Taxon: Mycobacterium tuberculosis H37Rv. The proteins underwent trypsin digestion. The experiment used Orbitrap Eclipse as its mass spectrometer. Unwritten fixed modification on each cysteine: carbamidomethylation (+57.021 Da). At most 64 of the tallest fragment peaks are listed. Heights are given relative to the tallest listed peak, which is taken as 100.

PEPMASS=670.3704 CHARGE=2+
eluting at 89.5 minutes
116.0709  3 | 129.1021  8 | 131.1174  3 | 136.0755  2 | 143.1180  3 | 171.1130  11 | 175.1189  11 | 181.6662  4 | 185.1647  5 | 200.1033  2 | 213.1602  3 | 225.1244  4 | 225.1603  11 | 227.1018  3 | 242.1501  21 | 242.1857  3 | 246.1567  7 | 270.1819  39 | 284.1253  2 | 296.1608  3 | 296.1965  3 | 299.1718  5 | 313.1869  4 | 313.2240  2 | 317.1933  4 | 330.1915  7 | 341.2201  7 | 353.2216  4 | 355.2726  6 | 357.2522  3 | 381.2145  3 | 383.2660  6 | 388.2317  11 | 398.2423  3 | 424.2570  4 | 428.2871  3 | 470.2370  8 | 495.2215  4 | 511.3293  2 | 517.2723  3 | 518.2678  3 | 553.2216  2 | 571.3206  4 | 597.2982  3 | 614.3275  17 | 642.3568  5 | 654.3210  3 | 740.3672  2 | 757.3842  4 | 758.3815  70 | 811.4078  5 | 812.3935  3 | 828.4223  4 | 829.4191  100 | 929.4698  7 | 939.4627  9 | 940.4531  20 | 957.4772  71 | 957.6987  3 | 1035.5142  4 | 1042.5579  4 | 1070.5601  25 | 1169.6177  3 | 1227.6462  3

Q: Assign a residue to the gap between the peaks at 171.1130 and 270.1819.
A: The step is 99.0689; valine (V) has residue mass 99.0684 and matches it.

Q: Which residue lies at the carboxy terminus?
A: Arginine, written R.

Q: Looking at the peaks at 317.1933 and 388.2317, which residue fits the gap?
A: A difference of 71.0384 is observed; it matches alanine (A), residue mass 71.0371.

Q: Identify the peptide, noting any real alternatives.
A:
1. LGVLQASGPEAAAR [very strong, 99%]

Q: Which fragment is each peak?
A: y1 175.1189; y2 246.1567; y3 317.1933; y4 388.2317; y5 517.2723; y6 614.3275; y8 758.3815; y9 829.4191; y10 957.4772; y11 1070.5601; b2 171.1130; b3 270.1819; b4 383.2660; b5 511.3293; y6-NH3 597.2982; y7-NH3 654.3210; y8-H2O 740.3672; y9-H2O 811.4078; y9-NH3 812.3935; y10-H2O 939.4627; y10-NH3 940.4531; y10-H2O++ 470.2370; a2 143.1180; a3 242.1857; a4 355.2726; internal-VL-CO 185.1647; internal-QA 200.1033; internal-VL 213.1602; internal-PE 227.1018; internal-LQ 242.1501; internal-GPE 284.1253; internal-LQA 313.1869; internal-VLQ 341.2201; internal-GVLQ 398.2423

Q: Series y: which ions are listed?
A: y1, y2, y3, y4, y5, y6, y8, y9, y10 and y11.

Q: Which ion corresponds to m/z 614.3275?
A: The signal at m/z 614.3275 corresponds to y6, namely the last 6 residues (PEAAAR), charge 1+.

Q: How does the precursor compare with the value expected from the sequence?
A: With a calculated m/z of 670.3701, the error comes to +0.5 ppm.